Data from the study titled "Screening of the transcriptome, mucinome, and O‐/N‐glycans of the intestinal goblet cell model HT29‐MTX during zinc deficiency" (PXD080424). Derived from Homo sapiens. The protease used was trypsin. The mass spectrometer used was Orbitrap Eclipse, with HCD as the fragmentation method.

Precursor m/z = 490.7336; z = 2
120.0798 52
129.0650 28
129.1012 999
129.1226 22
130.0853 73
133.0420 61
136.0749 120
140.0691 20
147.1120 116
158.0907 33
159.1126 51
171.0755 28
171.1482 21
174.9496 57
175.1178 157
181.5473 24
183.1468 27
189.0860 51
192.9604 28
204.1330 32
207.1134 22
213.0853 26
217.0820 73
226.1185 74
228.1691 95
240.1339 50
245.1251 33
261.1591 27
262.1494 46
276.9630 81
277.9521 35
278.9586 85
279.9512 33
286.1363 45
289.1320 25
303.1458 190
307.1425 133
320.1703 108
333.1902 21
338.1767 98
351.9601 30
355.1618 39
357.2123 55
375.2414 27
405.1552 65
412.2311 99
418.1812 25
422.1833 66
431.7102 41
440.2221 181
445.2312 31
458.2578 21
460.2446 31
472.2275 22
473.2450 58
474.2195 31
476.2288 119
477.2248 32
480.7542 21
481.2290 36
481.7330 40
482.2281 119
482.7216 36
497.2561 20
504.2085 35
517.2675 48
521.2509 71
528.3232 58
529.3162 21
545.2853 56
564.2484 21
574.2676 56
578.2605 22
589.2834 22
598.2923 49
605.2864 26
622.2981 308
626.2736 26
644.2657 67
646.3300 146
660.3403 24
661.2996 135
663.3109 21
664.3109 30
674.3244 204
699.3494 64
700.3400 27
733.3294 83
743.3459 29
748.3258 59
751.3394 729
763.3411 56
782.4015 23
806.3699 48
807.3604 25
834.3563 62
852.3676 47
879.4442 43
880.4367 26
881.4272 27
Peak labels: 147.1120 [y1], 307.1425 [y2], 564.2484 [y4], 661.2996 [y5], 320.1703 [b2], 545.2853 [b4], 674.3244 [b5], 834.3563 [b6], 129.1012 [y1-H2O], 130.0853 [y1-NH3], 289.1320 [y2-H2O], 418.1812 [y3-H2O], 644.2657 [y5-NH3], 303.1458 [b2-NH3], 646.3300 [a5], 481.7330 [precursor-H2O++], 482.2281 [precursor-NH3++], 355.1618 [PQE internal], 133.0420 [imm(C(cam))], 136.0749 [imm(Y)]
Interpretation: YRPQEC(+57.02)K
How sure: 99%
Chemical formula: C41H65N13O13S; Monoisotopic mass: 979.4546 Da; Explained intensity: 37%; Protein match: Beta-1,4-galactosyltransferase 4 (B4GALT4, O60513); Position in protein: 113-119